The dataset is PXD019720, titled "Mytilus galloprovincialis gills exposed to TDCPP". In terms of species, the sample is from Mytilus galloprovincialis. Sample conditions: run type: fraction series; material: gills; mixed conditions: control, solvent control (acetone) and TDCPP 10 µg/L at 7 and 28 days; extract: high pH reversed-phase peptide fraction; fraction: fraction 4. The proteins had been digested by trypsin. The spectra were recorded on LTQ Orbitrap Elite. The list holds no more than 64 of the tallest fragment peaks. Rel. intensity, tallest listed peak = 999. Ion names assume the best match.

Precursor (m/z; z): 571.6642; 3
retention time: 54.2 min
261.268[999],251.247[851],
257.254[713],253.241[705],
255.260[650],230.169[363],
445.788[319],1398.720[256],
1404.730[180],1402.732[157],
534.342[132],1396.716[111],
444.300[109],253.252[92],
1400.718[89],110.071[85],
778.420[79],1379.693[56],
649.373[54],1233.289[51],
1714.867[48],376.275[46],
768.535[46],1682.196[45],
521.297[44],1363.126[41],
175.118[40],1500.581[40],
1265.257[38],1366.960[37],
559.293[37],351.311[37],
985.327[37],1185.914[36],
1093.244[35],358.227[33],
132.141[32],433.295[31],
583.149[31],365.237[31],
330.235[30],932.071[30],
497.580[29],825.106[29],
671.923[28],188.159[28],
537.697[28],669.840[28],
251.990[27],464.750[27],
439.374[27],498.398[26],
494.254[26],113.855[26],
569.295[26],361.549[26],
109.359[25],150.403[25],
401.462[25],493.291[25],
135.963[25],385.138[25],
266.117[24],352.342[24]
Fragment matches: 376.28 -> y1 +K(tmt); 433.30 -> y2 +G; 534.34 -> y3 +T; 649.37 -> y4 +D; 778.42 -> y5 +E; 521.30 -> b2 +(tmt)-YQ; 365.24 -> a1; 493.29 -> a2; 230.17 -> intact tag
Proposed sequence: (tmt)-YQGK(tmt)EDTGK(tmt)
Confidence: 90%
Mods: a TMT 6/10/11-plex tag on the N-terminus, a TMT 6/10/11-plex tag on K4 and a TMT 6/10/11-plex tag on K9 | Theoretical neutral mass: 1711.9713 Da | Precursor error: -0.3 ppm | Explained intensity: 11% | Bond coverage: 6 of 8 | Species: Mytilus galloprovincialis | Precursor neutral mass: 1711.971 Da